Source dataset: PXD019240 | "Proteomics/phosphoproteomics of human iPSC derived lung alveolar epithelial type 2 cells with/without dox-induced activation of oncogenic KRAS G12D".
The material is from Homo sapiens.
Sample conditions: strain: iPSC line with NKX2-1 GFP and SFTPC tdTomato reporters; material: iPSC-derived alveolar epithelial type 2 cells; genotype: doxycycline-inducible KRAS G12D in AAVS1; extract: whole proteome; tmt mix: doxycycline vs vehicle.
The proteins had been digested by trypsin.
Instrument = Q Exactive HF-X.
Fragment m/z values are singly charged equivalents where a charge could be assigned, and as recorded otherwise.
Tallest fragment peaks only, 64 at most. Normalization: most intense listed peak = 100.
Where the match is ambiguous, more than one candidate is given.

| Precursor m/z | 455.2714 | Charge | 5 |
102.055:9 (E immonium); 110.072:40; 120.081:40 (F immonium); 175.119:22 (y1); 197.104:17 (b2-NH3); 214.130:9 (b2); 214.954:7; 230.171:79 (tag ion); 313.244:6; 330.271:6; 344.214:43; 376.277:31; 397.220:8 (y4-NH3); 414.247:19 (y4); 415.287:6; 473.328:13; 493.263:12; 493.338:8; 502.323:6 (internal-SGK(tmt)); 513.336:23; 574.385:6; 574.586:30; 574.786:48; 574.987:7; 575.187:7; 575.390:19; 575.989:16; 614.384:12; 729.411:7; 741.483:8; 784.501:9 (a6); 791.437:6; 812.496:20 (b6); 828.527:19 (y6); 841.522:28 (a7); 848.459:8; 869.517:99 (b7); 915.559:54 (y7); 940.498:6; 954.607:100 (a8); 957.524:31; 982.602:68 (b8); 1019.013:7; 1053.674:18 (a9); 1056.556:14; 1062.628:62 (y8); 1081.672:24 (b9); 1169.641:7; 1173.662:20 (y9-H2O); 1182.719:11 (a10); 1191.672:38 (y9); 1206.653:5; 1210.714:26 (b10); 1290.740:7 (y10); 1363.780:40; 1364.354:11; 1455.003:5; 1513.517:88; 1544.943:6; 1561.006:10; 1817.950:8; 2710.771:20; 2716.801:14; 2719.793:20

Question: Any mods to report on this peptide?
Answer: Yes. What should be reported: a TMT 6/10/11-plex tag on K6 and a TMT 6/10/11-plex tag on K14.

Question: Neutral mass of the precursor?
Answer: Subtract 1.00728 from the m/z and multiply the result by 5: 2271.321 Da.

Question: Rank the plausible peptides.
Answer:
* GRPSGK(tmt)GIVEFSGK(tmt)PAAR - 0.99

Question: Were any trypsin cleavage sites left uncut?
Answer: Missed sites: 1, after K6.

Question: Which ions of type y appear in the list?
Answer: y1, y4, y6, y7, y8, y9 and y10.

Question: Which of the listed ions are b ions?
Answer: b2, b6, b7, b8, b9 and b10.

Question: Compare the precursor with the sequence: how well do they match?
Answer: theoretical_mz=455.2716; error=-0.5 ppm.